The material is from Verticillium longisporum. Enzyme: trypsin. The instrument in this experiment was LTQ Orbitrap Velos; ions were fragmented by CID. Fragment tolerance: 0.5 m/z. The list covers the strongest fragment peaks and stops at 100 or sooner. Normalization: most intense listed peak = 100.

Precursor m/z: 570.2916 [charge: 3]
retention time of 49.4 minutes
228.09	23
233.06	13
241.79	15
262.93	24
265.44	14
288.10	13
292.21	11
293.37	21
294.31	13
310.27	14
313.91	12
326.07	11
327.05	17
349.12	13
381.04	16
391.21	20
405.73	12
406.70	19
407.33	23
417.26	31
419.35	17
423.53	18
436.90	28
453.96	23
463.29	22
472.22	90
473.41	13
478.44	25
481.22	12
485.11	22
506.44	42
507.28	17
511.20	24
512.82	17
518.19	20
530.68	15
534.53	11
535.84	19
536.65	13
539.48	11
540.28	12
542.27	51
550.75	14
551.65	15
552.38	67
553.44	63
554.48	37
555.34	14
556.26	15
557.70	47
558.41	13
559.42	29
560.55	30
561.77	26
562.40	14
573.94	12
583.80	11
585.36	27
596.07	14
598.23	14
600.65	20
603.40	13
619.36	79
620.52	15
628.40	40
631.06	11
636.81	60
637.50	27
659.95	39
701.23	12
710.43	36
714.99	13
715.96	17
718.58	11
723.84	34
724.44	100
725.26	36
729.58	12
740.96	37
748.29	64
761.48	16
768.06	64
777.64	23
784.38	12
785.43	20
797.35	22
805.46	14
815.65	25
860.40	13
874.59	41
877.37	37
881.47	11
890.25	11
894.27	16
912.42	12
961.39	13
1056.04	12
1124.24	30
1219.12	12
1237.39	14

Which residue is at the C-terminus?
Lysine (K).

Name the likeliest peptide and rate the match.
VYQPC[Carbamidomethyl]LAEYLPEVK
ID confidence: 0.99
Competing matches: none found

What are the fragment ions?
b2	262.93
b3	391.21
y4	472.22
y4 M+1	473.41
b8++	481.22
y5	585.36
b10++	619.36
y11++	659.95
y12++	723.84
y6	748.29
y13++	805.46
y7	877.37
b8	961.39
b10	1237.39

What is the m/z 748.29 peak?
At m/z 748.29: y6, corresponding to the last 6 residues (YLPEVK), charge 1+.